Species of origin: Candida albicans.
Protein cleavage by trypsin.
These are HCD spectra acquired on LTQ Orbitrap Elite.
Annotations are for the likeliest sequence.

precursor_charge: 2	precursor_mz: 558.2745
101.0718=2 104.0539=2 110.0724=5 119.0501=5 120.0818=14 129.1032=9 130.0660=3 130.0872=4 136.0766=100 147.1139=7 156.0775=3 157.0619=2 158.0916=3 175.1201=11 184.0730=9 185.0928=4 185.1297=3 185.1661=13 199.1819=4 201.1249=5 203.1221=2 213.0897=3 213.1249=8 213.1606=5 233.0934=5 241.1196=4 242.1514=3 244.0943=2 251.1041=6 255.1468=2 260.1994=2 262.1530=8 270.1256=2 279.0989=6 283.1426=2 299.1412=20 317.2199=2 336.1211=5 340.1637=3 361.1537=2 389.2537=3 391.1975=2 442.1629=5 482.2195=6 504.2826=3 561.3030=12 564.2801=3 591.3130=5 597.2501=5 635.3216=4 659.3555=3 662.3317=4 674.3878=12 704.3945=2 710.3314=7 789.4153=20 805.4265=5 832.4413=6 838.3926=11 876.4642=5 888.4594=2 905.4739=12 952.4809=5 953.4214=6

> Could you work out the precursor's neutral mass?
Applying (m/z − 1.00728) × 2 yields 1114.534 Da.

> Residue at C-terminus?
Arginine (R)

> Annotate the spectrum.
136.0766  immonium Y
158.0916  y1-NH3
175.1201  y1
262.1530  y2
299.1412  a2
391.1975  y3
442.1629  b3
504.2826  y4
561.3030  y5
674.3878  y6
789.4153  y7
952.4809  y8

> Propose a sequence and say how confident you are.
YYDLGIESR [secure, 99%]
Likely interfering peptide: YDGALDC[Carbamidomethyl]FR, 2+, precursor 558.75. Ions: b2 279.0989, b3 336.1211, y3 482.2195, y4 597.2501, y5 710.3314, y7 838.3926, y8 953.4214